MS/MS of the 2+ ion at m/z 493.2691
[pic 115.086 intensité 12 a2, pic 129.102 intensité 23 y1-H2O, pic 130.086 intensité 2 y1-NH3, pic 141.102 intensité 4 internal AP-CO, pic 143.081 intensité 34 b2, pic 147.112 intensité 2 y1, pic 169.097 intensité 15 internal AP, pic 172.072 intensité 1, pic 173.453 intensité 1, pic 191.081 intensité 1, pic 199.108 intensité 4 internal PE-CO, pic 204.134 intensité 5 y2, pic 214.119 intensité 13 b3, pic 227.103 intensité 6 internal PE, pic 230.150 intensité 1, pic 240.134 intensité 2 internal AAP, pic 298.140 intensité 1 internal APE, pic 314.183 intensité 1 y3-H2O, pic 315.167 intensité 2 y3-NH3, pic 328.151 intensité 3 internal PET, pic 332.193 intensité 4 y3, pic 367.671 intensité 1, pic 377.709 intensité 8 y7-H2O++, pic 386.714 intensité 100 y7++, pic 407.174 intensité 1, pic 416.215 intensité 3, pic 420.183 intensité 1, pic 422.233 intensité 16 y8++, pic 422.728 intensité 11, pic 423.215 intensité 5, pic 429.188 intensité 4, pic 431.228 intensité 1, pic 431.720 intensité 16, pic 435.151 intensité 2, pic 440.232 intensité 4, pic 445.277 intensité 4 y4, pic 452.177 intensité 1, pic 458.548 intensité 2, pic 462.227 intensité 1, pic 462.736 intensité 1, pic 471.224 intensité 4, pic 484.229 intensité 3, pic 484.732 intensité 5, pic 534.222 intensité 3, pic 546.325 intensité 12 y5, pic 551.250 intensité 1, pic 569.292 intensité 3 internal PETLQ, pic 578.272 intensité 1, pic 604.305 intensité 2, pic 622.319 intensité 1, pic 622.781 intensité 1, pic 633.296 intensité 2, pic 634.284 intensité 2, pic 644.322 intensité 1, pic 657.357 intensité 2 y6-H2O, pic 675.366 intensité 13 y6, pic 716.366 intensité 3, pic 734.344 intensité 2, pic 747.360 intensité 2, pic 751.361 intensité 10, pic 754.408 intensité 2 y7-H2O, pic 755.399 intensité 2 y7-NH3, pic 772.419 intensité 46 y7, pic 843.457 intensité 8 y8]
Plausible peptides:
* AAAPETLQGK - confident, 99%
Modifications: none
Elemental formula: C42H72N12O15
Precursor error: -0.4 ppm
Matched intensity: 77%
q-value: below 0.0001
Taxon: Enterocloster hominis
Neutral mass: 984.524 Da
Residues the ladder does not order: none

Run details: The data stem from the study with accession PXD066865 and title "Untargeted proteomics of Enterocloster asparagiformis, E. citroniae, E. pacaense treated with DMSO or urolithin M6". Anaerobic cultures treated 4 h with 50 µM urolithin M6 or DMSO; cells pelleted, PBS-washed, sonicated in Tris/NaCl lysis buffer with protease inhibitors; soluble proteins analysed by untargeted LC-MS/MS on an Orbitrap Fusion. Recorded for this sample: material: cell lysate; treatment: vehicle (DMSO); time: 4 h. Protease for the digest: trypsin. Run on Orbitrap Fusion.